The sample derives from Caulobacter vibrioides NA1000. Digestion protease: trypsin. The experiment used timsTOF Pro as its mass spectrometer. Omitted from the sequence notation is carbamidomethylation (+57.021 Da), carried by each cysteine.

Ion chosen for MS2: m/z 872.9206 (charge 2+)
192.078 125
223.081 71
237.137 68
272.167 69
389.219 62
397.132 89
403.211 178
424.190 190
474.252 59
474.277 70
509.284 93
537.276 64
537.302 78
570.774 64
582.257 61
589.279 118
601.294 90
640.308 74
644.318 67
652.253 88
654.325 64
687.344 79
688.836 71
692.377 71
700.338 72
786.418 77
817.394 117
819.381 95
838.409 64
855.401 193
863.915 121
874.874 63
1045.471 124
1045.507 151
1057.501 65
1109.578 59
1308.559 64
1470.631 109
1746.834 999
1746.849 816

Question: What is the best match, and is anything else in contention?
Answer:
1) AHGGTLYLDEVADMPR (99%)

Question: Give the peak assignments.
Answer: 272.167 y2 | 403.211 y3 | 424.190 b5 | 509.284 a6 | 537.276 b6 | 589.279 y5 | 700.338 b7 | 817.394 y7 | 863.915 prec-18^2 | 1045.507 y9 | 1057.501 b10

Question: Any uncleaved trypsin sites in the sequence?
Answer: None present.

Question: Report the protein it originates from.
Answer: Nitrogen assimilation regulatory protein ntrX (ntrX, A0A0H3C963), residues 230 to 245.

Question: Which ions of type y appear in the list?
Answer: y2, y3, y5, y7 and y9.